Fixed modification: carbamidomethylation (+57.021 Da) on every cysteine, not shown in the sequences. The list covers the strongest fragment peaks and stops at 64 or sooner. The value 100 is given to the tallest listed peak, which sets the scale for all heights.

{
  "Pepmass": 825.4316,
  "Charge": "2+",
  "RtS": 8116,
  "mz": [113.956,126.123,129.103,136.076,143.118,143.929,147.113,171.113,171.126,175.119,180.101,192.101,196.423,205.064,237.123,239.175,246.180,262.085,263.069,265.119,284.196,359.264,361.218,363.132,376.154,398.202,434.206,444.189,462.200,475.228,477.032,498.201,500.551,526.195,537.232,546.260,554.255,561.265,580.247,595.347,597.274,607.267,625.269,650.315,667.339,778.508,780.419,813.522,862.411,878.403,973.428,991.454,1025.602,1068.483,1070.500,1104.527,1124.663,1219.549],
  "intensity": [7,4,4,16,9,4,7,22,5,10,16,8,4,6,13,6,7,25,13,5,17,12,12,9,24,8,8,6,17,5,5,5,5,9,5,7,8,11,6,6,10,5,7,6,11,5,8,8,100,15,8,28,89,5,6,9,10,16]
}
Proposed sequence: YTGGM(+15.99)VPDVNQIIVK [65%]; or YTGGM(+15.99)VPDVNQLIVK [35%]
Mass alone cannot separate the I and L versions.
Neutral mass: 1648.849 Da
Labelled peaks (first sequence):
| m/z | ion |
|---|---|
| 129.103 | y(1)-H2O+ |
| 136.076 | immonium Y |
| 147.113 | y(1)+ |
| 237.123 | a(2)+ |
| 246.180 | y(2)+ |
| 262.085 | GGM(+15.99) internal |
| 265.119 | b(2)+ |
| 359.264 | y(3)+ |
| 363.132 | TGGM(+15.99) internal |
| 462.200 | b(5)-CH4SO+ |
| 498.201 | a(5)+ |
| 526.195 | b(5)+ |
| 554.255 | PDVNQ internal |
| 561.265 | b(6)-CH4SO+ |
| 597.274 | a(6)+ |
| 607.267 | b(6)-H2O+ |
| 625.269 | b(6)+ |
| 667.339 | PDVNQI internal |
| 813.522 | y(7)+ |
| 1025.602 | y(9)+ |
| 1124.663 | y(10)+ |

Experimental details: Taxon: Physcomitrium patens. 15N metabolic labelling of protonema, mill homogenisation, SDS extraction, FASP tryptic digestion; nanoLC C18 50 cm gradient on Q Exactive Plus, positive mode, top-12 HCD data-dependent acquisition. Sample details: material: protonema; treatment: high light; time: 1 h; mixed genotypes: wild type background (plastid roGFP2 sensor line) and gr1 knockout. Proteins were digested with trypsin. Precursor fragmentation: HCD.